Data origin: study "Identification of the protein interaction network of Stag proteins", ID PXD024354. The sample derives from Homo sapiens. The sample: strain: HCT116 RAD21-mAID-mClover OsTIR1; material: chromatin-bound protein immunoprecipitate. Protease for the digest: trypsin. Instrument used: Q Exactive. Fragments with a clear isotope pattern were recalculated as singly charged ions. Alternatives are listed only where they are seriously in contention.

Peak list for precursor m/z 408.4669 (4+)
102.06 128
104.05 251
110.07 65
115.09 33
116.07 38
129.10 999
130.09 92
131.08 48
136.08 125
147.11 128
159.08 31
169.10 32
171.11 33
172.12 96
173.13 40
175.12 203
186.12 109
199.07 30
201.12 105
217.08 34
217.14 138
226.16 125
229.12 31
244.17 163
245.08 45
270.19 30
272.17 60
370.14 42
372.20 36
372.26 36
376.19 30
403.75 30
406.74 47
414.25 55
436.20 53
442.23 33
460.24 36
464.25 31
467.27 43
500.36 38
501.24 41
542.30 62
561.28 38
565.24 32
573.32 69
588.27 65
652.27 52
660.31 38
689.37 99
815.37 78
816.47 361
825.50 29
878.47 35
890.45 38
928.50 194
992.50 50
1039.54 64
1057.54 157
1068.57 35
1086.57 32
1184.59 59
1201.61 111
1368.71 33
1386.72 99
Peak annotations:
* 147.11 = y1 +K
* 244.17 = y2 +P
* 372.26 = y3 +K
* 500.36 = y4 +K
* 1086.57 = y9
* 1201.61 = y10 +D
* 1386.72 = y12 +GK
* 129.10 = y1-H2O
* 130.09 = y1-NH3
* 226.16 = y2-H2O
* 1068.57 = y9-H2O
* 1184.59 = y10-NH3
* 1368.71 = y12-H2O
* 217.14 = a2
* 102.06 = Imm-E
* 104.05 = Imm-M
Top candidate: MLGKDEDENVKKPK
Probability correct: 99%
PTMs: none
Molecular formula: C69H119N19O24S
Monoisotopic mass: 1629.8396 Da
Mass error: -0.7 ppm
Matched intensity: 44%
Bonds covered: 7 of 13
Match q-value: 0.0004
Organism: Homo sapiens
Precursor neutral mass: 1629.838 Da
Order taken from the database: M1-L2, G3-K4, E6-V10